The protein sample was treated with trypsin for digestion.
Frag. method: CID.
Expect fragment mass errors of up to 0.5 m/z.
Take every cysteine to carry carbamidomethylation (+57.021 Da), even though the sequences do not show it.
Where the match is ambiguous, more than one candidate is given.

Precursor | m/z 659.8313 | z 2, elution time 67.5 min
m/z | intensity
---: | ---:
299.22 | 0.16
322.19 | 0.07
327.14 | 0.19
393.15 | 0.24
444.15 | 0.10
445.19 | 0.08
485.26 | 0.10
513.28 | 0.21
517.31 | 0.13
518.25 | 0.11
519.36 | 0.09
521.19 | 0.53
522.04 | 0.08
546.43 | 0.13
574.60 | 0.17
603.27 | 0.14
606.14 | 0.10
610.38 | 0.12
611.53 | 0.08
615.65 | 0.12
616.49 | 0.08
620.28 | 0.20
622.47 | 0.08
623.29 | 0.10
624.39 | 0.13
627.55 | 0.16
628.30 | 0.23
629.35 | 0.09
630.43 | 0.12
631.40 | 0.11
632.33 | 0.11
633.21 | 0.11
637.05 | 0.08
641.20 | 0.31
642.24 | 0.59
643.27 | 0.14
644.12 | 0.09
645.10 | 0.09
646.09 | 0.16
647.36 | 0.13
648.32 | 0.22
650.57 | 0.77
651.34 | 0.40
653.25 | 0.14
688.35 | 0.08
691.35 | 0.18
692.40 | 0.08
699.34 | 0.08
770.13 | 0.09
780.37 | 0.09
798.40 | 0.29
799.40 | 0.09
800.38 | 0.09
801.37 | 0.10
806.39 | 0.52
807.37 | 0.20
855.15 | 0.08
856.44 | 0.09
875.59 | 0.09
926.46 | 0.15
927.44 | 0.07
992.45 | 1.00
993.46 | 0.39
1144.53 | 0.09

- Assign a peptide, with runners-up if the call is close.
    GLGVWDAVQAM[+15.9949]R: very strong, 99%

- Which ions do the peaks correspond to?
  y8 (992.45); precursor-H2O++ (650.57); y4 (521.19); y7 (806.39); y8 M+1 (993.46); b8 (798.40); y3 (393.15); b6 (628.30); b5 (513.28); y7 M+1 (807.37); y5 (620.28); b4 (327.14); y6 (691.35); a4 (299.22); b9 (926.46); y5-NH3 (603.27); y9++ (546.43); b6-H2O (610.38); a5 (485.26); b11 (1144.53); b6 M+1 (629.35); b8-H2O (780.37); b8 M+1 (799.40); y4 M+1 (522.04); b7 (699.34); y11-H2O++ (622.47); y6 M+1 (692.40); y2 (322.19); b9 M+1 (927.44)